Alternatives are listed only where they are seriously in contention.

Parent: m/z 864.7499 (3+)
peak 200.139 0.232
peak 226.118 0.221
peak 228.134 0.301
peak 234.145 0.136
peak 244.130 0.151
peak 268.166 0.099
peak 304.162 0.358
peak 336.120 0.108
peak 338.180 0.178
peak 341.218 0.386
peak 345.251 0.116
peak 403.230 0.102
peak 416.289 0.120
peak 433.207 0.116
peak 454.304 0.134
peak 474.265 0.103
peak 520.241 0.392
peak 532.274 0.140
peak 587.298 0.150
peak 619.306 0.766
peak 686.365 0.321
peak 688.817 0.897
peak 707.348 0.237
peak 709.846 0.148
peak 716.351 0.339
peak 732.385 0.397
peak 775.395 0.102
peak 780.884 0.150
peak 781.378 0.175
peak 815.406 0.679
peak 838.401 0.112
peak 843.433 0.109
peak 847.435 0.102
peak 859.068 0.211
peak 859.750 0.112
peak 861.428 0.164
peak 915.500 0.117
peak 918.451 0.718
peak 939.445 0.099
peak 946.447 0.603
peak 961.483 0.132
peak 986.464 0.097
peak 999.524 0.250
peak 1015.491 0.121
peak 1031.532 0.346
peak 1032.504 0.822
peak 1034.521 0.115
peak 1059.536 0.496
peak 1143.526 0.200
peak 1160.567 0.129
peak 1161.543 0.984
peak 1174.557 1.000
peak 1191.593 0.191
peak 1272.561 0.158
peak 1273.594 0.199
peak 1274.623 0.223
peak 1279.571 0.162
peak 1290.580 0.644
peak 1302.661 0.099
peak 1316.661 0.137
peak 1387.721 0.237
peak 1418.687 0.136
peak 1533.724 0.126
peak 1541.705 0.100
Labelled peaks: y2 at 304.162; y3 at 433.207; y4 at 532.274; y5 at 619.306; y6 at 732.385; y7 at 861.428; y8 at 918.451; y9 at 1032.504; y10 at 1161.543; y11 at 1290.580; y12 at 1418.687; y12(2+) at 709.846; y13 at 1533.724; b5 at 587.298; b6 at 686.365; b7 at 815.406; b8 at 946.447; b9 at 1059.536; b10 at 1174.557; b11 at 1302.661; b12(2+) at 716.351; b13(2+) at 780.884; y7-H2O at 843.433; y10-H2O at 1143.526; y11-H2O at 1272.561; b12-H2O(2+) at 707.348; prec-NH3(3+) at 859.068; internal DK at 244.130
Top hit: AMREVVEMLDKEENGELSVEER
Match probability: 0.99
Monoisotopic mass: 2591.2207 Da; Mass error: +2.8 ppm; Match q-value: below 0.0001; Taxon: Dreissena polymorpha; Neutral mass: 2591.228 Da; Stretches of unproven order: A1-V5, E21-R22

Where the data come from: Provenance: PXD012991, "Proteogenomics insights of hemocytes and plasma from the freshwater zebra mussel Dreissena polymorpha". Sample origin: Dreissena polymorpha. The protease here was trypsin. Acquisition instrument: Q Exactive.